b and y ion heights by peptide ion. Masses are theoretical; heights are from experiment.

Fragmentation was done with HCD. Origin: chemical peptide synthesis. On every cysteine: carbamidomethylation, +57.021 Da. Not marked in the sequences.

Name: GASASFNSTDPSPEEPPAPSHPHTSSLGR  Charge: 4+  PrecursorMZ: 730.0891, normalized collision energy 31
129.066 1 b2
175.119 4 y1
216.098 3 b3
287.135 2 b4
374.167 2 b5
379.201 1 y7^2+
392.535 1 y11^3+
427.728 6 y8^2+
448.565 3 y13^3+
480.916 38 y14^3+
496.257 2 y9^2+
521.235 2 b6
588.299 19 y11^2+
599.296 15 y17^3+
620.336 3 y6
623.818 6 y12^2+
635.278 1 b7
660.657 2 y19^3+
672.344 26 y13^2+
720.871 100 y14^2+
785.392 6 y15^2+
800.356 1 b24^3+
849.913 3 y16^2+
854.448 15 y8
898.440 14 y17^2+
938.385 5 b10
941.956 2 y18^2+
990.482 5 y19^2+
1078.539 2 y10
1122.470 5 b12
1175.592 5 y11
1343.682 2 y13
1440.734 1 y14

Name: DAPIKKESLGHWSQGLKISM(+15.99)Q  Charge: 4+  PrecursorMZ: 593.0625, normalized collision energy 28
147.076 58 y1
187.071 29 b2
284.124 3 b3
294.112 6 y2
381.144 6 y3
391.724 2 b7^2+
454.910 2 b12^3+
483.921 11 b13^3+
545.614 3 b15^3+
588.822 58 b11^2+
597.303 5 y10^2+
615.649 2 y16^3+
622.323 11 y5
663.702 5 b18^3+
681.862 6 b12^2+
692.713 10 b19^3+
694.343 3 y12^2+
696.042 6 y18^3+
725.378 10 b13^2+
728.393 100 y19^3+
735.407 5 y6
741.725 23 b20^3+
750.885 5 y13^2+
789.407 5 b14^2+
792.428 14 y7
794.401 4 y14^2+
817.918 10 b15^2+
858.922 3 y15^2+
874.460 10 b16^2+
920.487 3 y8
922.970 3 y16^2+
938.507 2 b17^2+
987.017 4 y17^2+
1007.519 4 y9

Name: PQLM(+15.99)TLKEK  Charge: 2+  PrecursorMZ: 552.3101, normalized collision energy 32
147.113 30 y1
226.119 100 b2
276.155 24 y2
339.203 23 b3
404.250 18 y3
439.754 3 y7^2+
479.257 9 b8^2+
486.238 11 b4
503.784 12 y8^2+
517.334 8 y4
587.286 8 b5
618.382 18 y5
700.370 10 b6
765.417 21 y6
828.465 7 b7
878.502 65 y7
957.507 8 b8
1006.560 19 y8

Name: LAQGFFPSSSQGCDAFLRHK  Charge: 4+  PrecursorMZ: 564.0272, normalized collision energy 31
147.113 12 y1
185.128 22 b2
284.172 7 y2
313.187 6 b3
386.235 3 y6^2+
440.273 12 y3
517.277 21 b5
530.588 42 y14^3+
552.274 32 y9^2+
553.357 6 y4
579.611 4 y15^3+
616.304 15 y10^2+
659.820 44 y11^2+
664.345 24 b6
700.425 15 y5
703.336 68 y12^2+
746.852 81 y13^2+
771.462 17 y6
795.378 100 y14^2+
868.912 5 y15^2+
886.489 12 y7
1103.542 16 y9

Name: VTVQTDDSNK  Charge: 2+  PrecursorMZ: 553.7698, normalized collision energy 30
147.113 71 y1
201.123 69 b2
453.712 17 y8^2+
679.289 100 y6
807.348 58 y7
906.416 58 y8
960.427 17 b9
1007.464 16 y9

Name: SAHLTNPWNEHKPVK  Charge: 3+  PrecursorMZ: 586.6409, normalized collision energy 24
147.113 18 y1
159.076 11 b2
246.181 4 y2
296.135 51 b3
304.698 8 y5^2+
343.234 26 y3
361.185 10 b7^2+
369.219 4 y6^2+
409.219 27 b4
426.240 5 y7^2+
454.225 9 b8^2+
471.329 10 y4
510.267 8 b5
511.246 7 b9^2+
519.280 2 y8^2+
567.806 48 y9^2+
575.767 4 b10^2+
608.388 13 y5
624.310 38 b6
624.828 15 y10^2+
644.297 9 b11^2+
675.352 63 y11^2+
708.344 21 b12^2+
721.363 12 b7
731.894 100 y12^2+
737.430 13 y6
756.871 2 b13^2+
800.423 32 y13^2+
806.405 30 b14^2+
851.473 47 y7
907.442 6 b8
1021.485 2 b9
1037.553 3 y8
1134.605 7 y9
1150.528 5 b10

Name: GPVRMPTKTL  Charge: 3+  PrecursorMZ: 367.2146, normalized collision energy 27
132.102 51 y1
155.081 23 b2
205.629 23 b4^2+
233.150 84 y2
254.150 5 b3
271.149 10 b5^2+
280.176 11 y5^2+
319.676 3 b6^2+
361.245 14 y3
410.251 42 b4
423.747 19 y7^2+
434.247 3 b8^2+
462.292 11 y4
473.281 100 y8^2+
484.771 7 b9^2+
521.807 10 y9^2+
559.345 40 y5
690.385 3 y6
739.392 6 b7

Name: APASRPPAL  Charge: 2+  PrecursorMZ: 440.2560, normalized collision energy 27
132.102 2 y1
169.097 12 b2
240.134 2 b3
242.137 1 b5^2+
290.664 1 b6^2+
300.192 1 y3
327.166 1 b4
339.190 5 b7^2+
356.211 1 y7^2+
374.709 2 b8^2+
397.245 4 y4
404.737 100 y8^2+
483.267 3 b5
553.346 2 y5
580.320 2 b6
640.378 16 y6
677.373 1 b7
711.415 41 y7
748.410 2 b8
808.468 6 y8

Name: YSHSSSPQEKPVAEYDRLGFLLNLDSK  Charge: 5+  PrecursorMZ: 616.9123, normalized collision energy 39
147.113 24 y1
175.090 1 y3^2+
231.632 1 y4^2+
234.145 100 y2
251.103 3 b2
288.653 1 y5^2+
345.195 1 y6^2+
349.172 44 y3
373.659 2 b7^2+
388.162 20 b3
437.688 2 b8^2+
462.256 20 y4
464.261 1 y12^3+
475.194 12 b4
475.271 1 y8^2+
502.209 1 b9^2+
562.226 5 b5
566.257 1 b10^2+
576.299 40 y5
614.783 2 b11^2+
638.375 1 y11^2+
649.258 16 b6
664.318 2 b12^2+
689.383 14 y6
695.888 3 y12^2+
699.836 1 b13^2+
711.340 4 b19^3+
746.310 1 b7
760.362 2 b20^3+
777.420 5 y13^2+
802.467 3 y7
841.941 2 y14^2+
874.369 4 b8
877.460 3 y15^2+
1003.412 7 b9
1039.568 1 y18^2+
1066.506 3 b19^2+
1131.506 3 b10
1140.040 1 b20^2+
1390.769 1 y12

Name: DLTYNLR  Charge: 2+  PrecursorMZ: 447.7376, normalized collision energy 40
175.119 93 y1
229.118 23 b2
288.203 17 y2
402.246 41 y3
565.309 65 y4
666.357 100 y5

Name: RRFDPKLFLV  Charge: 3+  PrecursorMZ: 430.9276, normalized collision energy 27
118.086 18 y1
231.170 10 y2
288.156 100 b4^2+
378.239 2 y3
400.730 8 b6^2+
457.272 22 b7^2+
530.806 40 b8^2+
575.305 21 b4
587.348 31 b9^2+
716.471 16 y6

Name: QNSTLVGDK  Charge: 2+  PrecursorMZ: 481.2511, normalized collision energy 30
147.113 80 y1
243.109 4 b2
262.140 13 y2
319.161 100 y3
417.222 27 y8^2+
418.230 68 y4
531.314 46 y5
632.361 25 y6
719.393 42 y7
815.389 14 b8
833.436 33 y8